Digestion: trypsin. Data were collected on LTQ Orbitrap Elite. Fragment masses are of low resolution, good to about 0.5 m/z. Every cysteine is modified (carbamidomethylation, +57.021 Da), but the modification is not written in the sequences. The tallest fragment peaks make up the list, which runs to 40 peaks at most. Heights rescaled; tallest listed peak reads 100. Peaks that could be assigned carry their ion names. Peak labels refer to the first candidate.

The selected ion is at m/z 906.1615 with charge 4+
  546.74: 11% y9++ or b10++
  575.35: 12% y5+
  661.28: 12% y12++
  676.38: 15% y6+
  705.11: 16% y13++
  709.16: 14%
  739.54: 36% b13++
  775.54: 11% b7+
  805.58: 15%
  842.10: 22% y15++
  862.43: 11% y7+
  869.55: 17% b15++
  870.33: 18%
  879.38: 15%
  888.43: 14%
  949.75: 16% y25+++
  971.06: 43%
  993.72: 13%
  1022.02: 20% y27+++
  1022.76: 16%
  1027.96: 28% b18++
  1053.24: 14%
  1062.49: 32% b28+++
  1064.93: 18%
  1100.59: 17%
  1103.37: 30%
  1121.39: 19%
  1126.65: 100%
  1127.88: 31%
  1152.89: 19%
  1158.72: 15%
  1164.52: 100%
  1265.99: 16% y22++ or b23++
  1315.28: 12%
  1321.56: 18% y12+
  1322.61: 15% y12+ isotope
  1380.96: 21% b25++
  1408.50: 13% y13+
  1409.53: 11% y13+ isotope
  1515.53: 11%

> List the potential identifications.
K(+4)IALESEGR(+6)PEEQMESDNCSGGDDDWTHLSSK(+4)
Match probability: 99%